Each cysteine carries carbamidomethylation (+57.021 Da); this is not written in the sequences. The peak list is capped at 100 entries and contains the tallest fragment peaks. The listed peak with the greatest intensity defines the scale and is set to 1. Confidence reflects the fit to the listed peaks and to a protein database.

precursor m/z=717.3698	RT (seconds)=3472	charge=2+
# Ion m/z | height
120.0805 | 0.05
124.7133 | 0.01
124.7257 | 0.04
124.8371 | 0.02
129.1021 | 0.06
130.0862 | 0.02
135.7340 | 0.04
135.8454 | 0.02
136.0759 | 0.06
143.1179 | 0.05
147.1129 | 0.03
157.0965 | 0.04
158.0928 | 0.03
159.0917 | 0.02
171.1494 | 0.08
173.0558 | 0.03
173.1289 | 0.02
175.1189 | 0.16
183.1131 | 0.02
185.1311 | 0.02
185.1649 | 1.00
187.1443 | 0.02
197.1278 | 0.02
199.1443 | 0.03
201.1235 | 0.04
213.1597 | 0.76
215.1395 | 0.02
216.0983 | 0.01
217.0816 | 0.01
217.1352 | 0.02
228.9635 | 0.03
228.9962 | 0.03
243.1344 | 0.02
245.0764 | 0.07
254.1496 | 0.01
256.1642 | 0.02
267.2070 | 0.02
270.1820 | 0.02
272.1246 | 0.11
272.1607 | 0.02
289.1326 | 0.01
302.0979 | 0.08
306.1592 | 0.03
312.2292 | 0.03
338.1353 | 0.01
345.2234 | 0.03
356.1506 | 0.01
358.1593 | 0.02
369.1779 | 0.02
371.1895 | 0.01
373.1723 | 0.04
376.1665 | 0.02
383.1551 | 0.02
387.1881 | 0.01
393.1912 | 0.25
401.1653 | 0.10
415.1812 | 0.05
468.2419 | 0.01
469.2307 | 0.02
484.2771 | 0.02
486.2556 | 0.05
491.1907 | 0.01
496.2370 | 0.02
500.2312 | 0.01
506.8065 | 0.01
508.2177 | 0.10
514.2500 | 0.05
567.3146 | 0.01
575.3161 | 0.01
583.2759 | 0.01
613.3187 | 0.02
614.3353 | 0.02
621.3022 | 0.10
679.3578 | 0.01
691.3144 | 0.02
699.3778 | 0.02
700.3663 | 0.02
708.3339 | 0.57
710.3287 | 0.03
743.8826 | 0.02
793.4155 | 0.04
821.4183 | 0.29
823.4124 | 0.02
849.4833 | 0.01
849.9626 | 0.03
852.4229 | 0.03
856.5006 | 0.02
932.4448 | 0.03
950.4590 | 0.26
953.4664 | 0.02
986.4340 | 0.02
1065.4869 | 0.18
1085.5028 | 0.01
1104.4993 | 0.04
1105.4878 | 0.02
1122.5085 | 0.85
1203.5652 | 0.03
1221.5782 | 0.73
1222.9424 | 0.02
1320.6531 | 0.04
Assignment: LVVGDEISLDSMR
Posterior probability: 99%
Elemental formula: C60H104N16O22S | Monoisotopic mass: 1432.7232 Da | Explained intensity: 84% | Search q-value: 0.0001
Marked peaks: internal-VG-CO (129.1021); internal-VG (157.0965); y1-NH3 (158.0928); internal-VV-CO (171.1494); internal-GD (173.0558); internal-IS-CO (173.1289); y1 (175.1189); internal-IS-H2O (183.1131); a2 (185.1649); internal-VV (199.1443); internal-IS (201.1235); b2 (213.1597); internal-EI-CO (215.1395); internal-DE-CO (217.0816); internal-EI (243.1344); internal-DE (245.0764); internal-VVG (256.1642); internal-VGD (272.1246); y2-NH3 (289.1326); internal-GDE (302.0979); y2 (306.1592); b3 (312.2292); internal-DEI (358.1593); internal-VVGD (371.1895); y3-NH3 (376.1665); y3 (393.1912); internal-VGDE (401.1653); internal-GDEI (415.1812); b5 (484.2771); y4-NH3 (491.1907); y4 (508.2177); b6 (613.3187); y5 (621.3022); y6-NH3 (691.3144); y6 (708.3339); y7 (821.4183); y8-H2O (932.4448); y8 (950.4590); y9 (1065.4869); y10-H2O (1104.4993); y10-NH3 (1105.4878); y10 (1122.5085); y11-H2O (1203.5652); y11 (1221.5782); y12 (1320.6531)

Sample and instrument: Conditions of this sample: organism: Metallosphaera javensis; material: whole cells; treatment: none (host monoculture). Digest: trypsin. For these measurements the instrument was Orbitrap Exploris 480 and fragmentation was done by HCD.